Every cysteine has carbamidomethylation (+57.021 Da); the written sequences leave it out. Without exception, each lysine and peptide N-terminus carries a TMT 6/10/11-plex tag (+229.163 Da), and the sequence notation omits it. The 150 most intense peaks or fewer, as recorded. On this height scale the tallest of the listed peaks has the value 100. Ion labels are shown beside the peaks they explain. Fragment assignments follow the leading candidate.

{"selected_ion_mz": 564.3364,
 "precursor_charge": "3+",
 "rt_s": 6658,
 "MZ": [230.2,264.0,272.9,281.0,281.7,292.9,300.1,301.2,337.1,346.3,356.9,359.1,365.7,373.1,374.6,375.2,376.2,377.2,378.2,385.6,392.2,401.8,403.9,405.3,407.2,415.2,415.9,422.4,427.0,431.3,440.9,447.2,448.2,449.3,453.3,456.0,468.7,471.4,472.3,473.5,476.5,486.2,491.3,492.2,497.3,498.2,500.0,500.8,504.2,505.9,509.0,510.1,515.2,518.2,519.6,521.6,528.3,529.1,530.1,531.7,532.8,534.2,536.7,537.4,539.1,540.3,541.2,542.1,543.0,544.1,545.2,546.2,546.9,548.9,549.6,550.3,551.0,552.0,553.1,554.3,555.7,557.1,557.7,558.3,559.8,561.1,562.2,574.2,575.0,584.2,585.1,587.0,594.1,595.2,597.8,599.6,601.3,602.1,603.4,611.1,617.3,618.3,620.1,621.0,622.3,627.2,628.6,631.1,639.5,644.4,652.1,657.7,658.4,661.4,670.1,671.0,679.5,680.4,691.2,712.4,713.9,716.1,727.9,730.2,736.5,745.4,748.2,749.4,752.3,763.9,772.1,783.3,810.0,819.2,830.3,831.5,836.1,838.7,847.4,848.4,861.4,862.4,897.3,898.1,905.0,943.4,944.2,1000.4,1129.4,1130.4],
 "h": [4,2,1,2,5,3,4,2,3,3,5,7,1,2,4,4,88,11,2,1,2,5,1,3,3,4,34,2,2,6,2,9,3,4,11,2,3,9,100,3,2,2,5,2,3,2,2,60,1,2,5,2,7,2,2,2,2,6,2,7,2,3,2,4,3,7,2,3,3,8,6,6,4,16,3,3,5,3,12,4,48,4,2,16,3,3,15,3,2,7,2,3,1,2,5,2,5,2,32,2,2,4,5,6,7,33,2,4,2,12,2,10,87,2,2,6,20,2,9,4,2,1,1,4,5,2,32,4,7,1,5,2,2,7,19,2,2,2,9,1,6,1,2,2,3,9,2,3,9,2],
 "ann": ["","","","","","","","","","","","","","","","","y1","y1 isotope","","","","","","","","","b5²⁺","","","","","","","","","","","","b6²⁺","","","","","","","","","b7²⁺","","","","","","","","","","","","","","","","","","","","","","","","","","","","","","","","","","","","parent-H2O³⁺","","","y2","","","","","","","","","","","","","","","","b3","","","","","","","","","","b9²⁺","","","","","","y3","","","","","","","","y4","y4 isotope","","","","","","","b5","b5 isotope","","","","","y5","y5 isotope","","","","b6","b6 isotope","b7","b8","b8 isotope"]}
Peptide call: YLNPLLGEWK (prob. 0.99)
Mods: only the fixed ones | Elemental formula: C76[13C]8H129N15[15N]2O19 | Calculated monoisotopic mass: 1689.9860 Da | Precursor error: +0.8 ppm | Bond coverage: 6 of 9 | From protein: Kelch-like protein 22 (Klhl22, Q99JN2) | Protein positions: 320-329 | Organism: Mus musculus | Neutral mass: 1689.987 Da | Order not shown by the fragments: Y1-N3, P4-L5

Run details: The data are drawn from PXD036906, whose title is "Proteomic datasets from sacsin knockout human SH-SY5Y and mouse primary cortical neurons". This sample is of Mus musculus origin. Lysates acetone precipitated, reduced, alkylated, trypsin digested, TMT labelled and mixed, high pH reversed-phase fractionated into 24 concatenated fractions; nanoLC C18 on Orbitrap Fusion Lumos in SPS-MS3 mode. The peptides come from proteins digested with trypsin. The peptide ions were fragmented by CID. Expect fragment mass errors of up to 0.5 m/z.